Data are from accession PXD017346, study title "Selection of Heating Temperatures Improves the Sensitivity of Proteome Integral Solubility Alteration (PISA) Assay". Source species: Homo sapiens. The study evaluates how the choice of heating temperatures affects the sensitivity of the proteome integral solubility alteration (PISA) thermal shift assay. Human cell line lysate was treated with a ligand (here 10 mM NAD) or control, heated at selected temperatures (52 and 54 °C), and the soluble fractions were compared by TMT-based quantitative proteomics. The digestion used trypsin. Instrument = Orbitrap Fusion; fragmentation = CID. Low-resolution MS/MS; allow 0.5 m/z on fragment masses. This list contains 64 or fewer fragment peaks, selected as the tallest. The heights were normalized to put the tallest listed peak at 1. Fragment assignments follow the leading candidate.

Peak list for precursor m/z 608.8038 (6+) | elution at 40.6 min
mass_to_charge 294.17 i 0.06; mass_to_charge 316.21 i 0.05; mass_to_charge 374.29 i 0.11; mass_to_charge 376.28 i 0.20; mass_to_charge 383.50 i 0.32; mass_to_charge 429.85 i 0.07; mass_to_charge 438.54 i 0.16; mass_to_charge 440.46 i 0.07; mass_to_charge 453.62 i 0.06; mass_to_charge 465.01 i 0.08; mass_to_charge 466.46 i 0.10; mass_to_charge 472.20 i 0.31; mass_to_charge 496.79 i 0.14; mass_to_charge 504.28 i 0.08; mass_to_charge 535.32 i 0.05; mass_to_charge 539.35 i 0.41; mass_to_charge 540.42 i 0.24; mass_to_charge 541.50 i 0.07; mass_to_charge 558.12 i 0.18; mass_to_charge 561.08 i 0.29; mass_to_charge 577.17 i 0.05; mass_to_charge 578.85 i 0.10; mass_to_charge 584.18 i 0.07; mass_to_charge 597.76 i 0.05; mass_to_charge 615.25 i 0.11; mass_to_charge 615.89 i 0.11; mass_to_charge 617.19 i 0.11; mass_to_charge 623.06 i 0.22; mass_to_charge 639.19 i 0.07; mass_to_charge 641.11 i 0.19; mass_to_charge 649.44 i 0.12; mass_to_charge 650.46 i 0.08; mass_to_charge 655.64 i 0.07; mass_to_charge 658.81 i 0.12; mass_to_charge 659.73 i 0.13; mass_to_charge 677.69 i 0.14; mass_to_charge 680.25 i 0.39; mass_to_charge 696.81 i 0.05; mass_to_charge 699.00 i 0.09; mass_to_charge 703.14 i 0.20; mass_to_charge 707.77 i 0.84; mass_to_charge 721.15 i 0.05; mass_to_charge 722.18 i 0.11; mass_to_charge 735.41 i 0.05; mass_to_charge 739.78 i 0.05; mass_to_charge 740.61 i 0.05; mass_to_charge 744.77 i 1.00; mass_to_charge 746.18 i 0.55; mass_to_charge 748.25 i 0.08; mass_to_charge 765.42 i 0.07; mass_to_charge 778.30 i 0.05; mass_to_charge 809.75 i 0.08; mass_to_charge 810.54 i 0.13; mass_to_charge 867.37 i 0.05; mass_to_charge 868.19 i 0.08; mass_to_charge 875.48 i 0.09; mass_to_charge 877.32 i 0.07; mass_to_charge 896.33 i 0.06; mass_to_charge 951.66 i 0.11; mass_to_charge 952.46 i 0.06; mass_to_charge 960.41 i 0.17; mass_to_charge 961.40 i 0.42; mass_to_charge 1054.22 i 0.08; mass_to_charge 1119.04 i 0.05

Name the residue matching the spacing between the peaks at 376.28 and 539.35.
A gap of 163.07 fits tyrosine (Y), residue mass 163.06.

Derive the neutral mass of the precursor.
Take the m/z, subtract 1.00728, multiply what remains by 6, and you get 3646.779 Da.

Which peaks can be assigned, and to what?
ion	m/z
y1	376.28
y2	539.35
y4	765.42
y4^2	383.50
y5^2	440.46
y6^2	504.28
y7^2	561.08
y9^2	658.81
y10^2	707.77
b1^2	294.17
b4^2	465.01
b5^2	558.12
b6^2	615.25
b7^2	680.25
b8^2	744.77
b10^2	867.37
b12^2	960.41
b12-H2O^2	951.66

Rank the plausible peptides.
[+229.1629]-K[+229.1629]PEDWDEEMDGEWEPPVIQNPEYK[+229.1629]
Confidence: near certain, 99%

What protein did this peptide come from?
Calreticulin (CALR, P27797), residues 249 to 272.

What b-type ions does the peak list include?
b1, b4, b5, b6, b7, b8, b10 and b12.

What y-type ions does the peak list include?
y1, y2, y4, y5, y6, y7, y9 and y10.

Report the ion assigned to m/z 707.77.
m/z 707.77 = y10^2; the last 10 residues (PPVIQNPEYK), charge 2+.